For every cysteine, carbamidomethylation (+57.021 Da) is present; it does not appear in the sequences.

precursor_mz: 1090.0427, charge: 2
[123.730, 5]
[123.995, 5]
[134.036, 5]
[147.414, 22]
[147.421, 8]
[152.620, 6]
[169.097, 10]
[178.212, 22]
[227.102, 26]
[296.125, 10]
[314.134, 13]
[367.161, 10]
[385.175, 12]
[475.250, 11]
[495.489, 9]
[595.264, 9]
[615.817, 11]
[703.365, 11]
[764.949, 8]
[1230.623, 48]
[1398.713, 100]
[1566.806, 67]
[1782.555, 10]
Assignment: VEPESAPAPAPETSLVEAAADK (0.60); else anything else (0.40)
Peaks accounted for:
internal AP	169.097
internal EP	227.102
internal PES-H2O	296.125
internal PES	314.134
internal PESA	385.175
y5	475.250
y12²⁺	615.817
y7	703.365
y12	1230.623
y14	1398.713
y16	1566.806

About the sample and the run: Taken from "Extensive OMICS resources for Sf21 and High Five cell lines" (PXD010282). Organisms in this study: Spodoptera frugiperda and Trichoplusia ni. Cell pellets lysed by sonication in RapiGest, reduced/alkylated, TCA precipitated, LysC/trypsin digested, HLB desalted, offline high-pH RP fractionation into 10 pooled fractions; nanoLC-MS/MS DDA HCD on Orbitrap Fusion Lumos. Conditions of this sample: strain: High Five; material: cells; extract: tryptic peptides, high pH reversed-phase prefractionated; method: MaxQuant Andromeda peak list, HCD FTMS. Protease: trypsin. Charge deconvolution was applied to those fragments whose charge was readable.